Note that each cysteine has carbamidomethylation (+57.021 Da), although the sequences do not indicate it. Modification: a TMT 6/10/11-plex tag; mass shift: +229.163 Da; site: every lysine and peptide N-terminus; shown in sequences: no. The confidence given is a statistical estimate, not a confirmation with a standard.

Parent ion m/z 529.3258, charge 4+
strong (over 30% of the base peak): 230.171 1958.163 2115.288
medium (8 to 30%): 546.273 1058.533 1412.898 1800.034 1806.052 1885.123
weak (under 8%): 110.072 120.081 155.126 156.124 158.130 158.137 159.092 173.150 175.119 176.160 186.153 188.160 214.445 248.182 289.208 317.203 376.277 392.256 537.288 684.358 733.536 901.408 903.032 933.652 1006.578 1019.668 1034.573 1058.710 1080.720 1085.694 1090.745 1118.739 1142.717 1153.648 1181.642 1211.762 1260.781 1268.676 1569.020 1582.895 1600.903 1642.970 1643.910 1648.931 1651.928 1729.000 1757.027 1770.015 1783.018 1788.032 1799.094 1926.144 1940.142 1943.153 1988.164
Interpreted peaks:
- y1, 376.277
- y2, 733.536
- y4, 933.652
- y5, 1080.720
- y6, 1211.762
- y7, 1569.020
- b1, 317.203
- b4, 546.273
- b6, 1034.573
- b7, 1181.642
- b8, 1268.676
- a1, 289.208
- a6, 1006.578
- a7, 1153.648
- imm. F, 120.081
- cleaved tag, 230.171
Possible peptides:
* SGGDKMFSLKK - 0.90
Modifications: only the fixed ones
Elemental formula: C84[13C]16H168N18[15N]4O24S
Calculated mass: 2113.2741 Da
Explained intensity: 19%
Stretches of unproven order: G2-D4

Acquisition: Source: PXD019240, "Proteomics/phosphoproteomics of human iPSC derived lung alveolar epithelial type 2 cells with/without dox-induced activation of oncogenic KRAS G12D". The biological material was derived from Homo sapiens. Experimental condition: strain: iPSC line with NKX2-1 GFP and SFTPC tdTomato reporters; material: iPSC-derived alveolar epithelial type 2 cells; genotype: doxycycline-inducible KRAS G12D in AAVS1; extract: whole proteome; tmt mix: doxycycline vs vehicle. The protease here was trypsin. Instrument for these spectra: Q Exactive HF-X. Multiply charged fragments may be listed at their singly charged m/z, since the data were charge-deconvoluted.